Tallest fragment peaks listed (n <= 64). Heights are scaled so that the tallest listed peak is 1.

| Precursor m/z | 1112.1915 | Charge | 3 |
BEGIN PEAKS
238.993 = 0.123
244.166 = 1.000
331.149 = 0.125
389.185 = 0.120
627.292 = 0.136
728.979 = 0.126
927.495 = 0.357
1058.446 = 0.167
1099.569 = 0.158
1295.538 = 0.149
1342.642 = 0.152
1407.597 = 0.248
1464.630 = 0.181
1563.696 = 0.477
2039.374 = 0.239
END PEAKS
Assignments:
244.17 → y2
627.29 → b6
927.50 → y9
1058.45 → b10
1099.57 → y11
1342.64 → y13
1407.60 → b12
1464.63 → b13
1563.70 → b14
Possible peptides:
- HGGDIFSTDQWYGVGTGLTNETAGNNDLGIPK (0.90)
Modified residues: none
Backbone bonds with an ion: 9 of 31
Protein match: SusC-like TonB-dependent receptor (Fjoh_0403, A5FMY7)
Protein's organism: Flavobacterium johnsoniae
Neutral mass: 3333.553 Da

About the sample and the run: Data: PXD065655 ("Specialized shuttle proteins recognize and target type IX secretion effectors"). The sample is from Flavobacterium johnsoniae. Sample details: strain: CJ1827 (streptomycin-resistant derivative of ATCC 17061); material: cell lysate; medium: Casitone Yeast Extract (CYE); extract: anti-GFP co-immunoprecipitation after DSSO cross-linking. Digested with trypsin. Instrument of acquisition: Q Exactive Plus. Fragments with a clear isotope pattern were recalculated as singly charged ions.